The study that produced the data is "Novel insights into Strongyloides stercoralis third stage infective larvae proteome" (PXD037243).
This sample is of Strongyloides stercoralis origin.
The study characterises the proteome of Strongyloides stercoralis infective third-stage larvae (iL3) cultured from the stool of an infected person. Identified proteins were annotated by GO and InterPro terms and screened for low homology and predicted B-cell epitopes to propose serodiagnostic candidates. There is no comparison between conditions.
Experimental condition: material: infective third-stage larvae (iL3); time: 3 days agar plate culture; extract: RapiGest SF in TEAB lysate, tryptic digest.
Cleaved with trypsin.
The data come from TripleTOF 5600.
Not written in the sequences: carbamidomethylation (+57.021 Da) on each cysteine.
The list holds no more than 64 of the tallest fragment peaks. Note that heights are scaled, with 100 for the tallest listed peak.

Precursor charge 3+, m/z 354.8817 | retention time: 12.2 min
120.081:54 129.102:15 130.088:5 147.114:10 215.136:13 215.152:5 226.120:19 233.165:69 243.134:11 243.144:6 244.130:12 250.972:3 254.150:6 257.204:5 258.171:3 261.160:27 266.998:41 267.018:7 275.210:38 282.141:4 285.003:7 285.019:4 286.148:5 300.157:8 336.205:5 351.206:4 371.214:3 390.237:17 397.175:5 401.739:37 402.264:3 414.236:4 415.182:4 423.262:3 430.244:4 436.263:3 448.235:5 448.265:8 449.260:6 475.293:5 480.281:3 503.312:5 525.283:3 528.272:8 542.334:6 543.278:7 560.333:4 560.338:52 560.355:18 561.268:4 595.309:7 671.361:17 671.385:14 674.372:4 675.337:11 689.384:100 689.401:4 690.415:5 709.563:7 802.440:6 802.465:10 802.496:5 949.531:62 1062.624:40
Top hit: LFLEGLDKK
Posterior probability: 99%
Other possibilities: none
Modifications: none
Precursor mass error: +10.5 ppm
Observed mass: 1061.623 Da
Stretches of unproven order: none
Ions assigned: 147.114 -> y1; 275.210 -> y2; 390.237 -> y3; 503.312 -> y4; 560.338 -> y5; 689.384 -> y6; 802.465 -> y7; 401.739 -> y7^2; 949.531 -> y8; 261.160 -> b2; 129.102 -> y1-18; 130.088 -> y1-17; 542.334 -> y5-18; 671.361 -> y6-18; 233.165 -> a2; 1062.624 -> precursor; 243.134 -> internal-LE; 244.130 -> internal-DK; 300.157 -> internal-LEG; 414.236 -> internal-GLDK; 415.182 -> internal-EGLD; 120.081 -> imm(F)